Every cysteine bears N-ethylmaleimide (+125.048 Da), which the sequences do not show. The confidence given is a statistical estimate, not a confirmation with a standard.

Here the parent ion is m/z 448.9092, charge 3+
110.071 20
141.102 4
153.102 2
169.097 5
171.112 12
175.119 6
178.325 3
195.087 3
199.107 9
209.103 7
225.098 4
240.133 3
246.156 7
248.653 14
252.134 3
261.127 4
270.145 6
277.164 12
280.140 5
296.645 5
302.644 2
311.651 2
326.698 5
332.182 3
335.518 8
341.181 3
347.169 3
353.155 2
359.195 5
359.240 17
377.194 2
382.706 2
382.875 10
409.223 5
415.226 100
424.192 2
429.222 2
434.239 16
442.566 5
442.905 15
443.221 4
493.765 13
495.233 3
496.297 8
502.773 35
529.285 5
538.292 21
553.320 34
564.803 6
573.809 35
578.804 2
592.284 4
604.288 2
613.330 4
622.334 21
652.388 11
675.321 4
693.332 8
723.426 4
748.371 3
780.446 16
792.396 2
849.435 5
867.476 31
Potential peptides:
  TPAAHSGAVGHLAR (high)
Mods: none
Molecular formula: C57H93N21O17
Theoretical neutral mass: 1343.7058 Da
Error: -0.0 ppm
Explained intensity: 90%
Backbone bonds with an ion: 13 of 13
Order not shown by the fragments: none
Annotated peaks:
* 175.12 = y_1
* 246.16 = y_2
* 359.24 = y_3
* 496.30 = y_4
* 248.65 = y_4^2+
* 553.32 = y_5
* 277.16 = y_5^2+
* 652.39 = y_6
* 326.70 = y_6^2+
* 723.43 = y_7
* 780.45 = y_8
* 867.48 = y_9
* 434.24 = y_9^2+
* 502.77 = y_10^2+
* 538.29 = y_11^2+
* 359.20 = y_11^3+
* 573.81 = y_12^2+
* 382.88 = y_12^3+
* 622.33 = y_13^2+
* 415.23 = y_13^3+
* 199.11 = b_2
* 270.15 = b_3
* 341.18 = b_4
* 311.65 = b_7^2+
* 693.33 = b_8
* 347.17 = b_8^2+
* 792.40 = b_9
* 493.77 = y_10-H2O^2+
* 529.29 = y_11-H2O^2+
* 564.80 = y_12-H2O^2+
* 613.33 = y_13-H2O^2+
* 252.13 = b_3-H2O
* 604.29 = b_7-H2O
* 302.64 = b_7-H2O^2+
* 675.32 = b_8-H2O
* 171.11 = a_2
* 442.91 = parent-H2O^3+
* 141.10 = int(PA-CO)
* 169.10 = int(PA)
* 195.09 = int(GH)
* 209.10 = int(AH)
* 225.10 = int(HS)
* 240.13 = int(PAA)
* 280.14 = int(AAH)
* 353.16 = int(AHSG)
* 377.19 = int(PAAH)
* 110.07 = imm. H

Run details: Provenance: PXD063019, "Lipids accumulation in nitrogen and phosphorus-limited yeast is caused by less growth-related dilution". Species in the dataset: Yarrowia lipolytica and Rhodotorula toruloides. Recorded for this sample: strain: IFO0880; material: cells; method: label-free data-dependent acquisition, Orbitrap Fusion Lumos. The digestion used trypsin. Fragmentation: HCD.